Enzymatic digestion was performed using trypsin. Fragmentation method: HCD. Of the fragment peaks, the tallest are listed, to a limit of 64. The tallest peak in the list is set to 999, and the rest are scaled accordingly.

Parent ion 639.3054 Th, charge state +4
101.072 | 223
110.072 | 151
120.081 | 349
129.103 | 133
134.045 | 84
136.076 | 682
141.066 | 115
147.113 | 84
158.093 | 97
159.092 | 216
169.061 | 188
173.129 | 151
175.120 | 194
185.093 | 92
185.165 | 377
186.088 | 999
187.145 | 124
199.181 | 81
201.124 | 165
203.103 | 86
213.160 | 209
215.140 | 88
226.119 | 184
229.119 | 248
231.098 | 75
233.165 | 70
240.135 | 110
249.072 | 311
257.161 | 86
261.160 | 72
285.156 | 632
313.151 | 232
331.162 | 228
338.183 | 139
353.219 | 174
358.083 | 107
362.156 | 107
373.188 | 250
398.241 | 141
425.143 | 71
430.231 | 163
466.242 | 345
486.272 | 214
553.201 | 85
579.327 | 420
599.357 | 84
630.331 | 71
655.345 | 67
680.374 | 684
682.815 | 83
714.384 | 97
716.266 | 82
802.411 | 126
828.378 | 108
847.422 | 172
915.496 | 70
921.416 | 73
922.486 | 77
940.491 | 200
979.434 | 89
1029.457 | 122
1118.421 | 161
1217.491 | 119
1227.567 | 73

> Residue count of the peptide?
22 residues long.

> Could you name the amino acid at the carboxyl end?
R, arginine.

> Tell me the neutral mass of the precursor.
Multiplying (m/z − 1.00728) by 4 gives a neutral mass of 2553.192 Da.

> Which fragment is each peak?
175.120 is y1; 338.183 is y2; 466.242 is y3; 579.327 is y4; 680.374 is y5; 940.491 is y7; 1227.567 is y10; 682.815 is y11++; 828.378 is y14++; 921.416 is y15++; 1029.457 is y17++; 186.088 is b2; 285.156 is b3; 398.241 is b4; 922.486 is y7-H2O; 169.061 is b2-NH3; 979.434 is b18-H2O++; 158.093 is a2; 257.161 is a3; 173.129 is int. VT-CO; 185.165 is int. VI-CO; 187.145 is int. TL-CO; 201.124 is int. VT; 213.160 is int. VI; 215.140 is int. TL; 425.143 is int. HGDD; 101.072 is Imm-Q; 110.072 is Imm-H; 136.076 is Imm-Y; 159.092 is Imm-W

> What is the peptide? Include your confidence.
ANVIVTDWYGAHGDDPYTLQYR (99%)

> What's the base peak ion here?
That's b2 at m/z 186.088, in other words the first 2 residues (AN), charge 1+.

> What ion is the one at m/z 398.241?
The signal at m/z 398.241 is annotated b4: the first 4 residues (ANVI), charge 1+.

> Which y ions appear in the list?
y1, y2, y3, y4, y5, y7, y10, y11, y14, y15 and y17.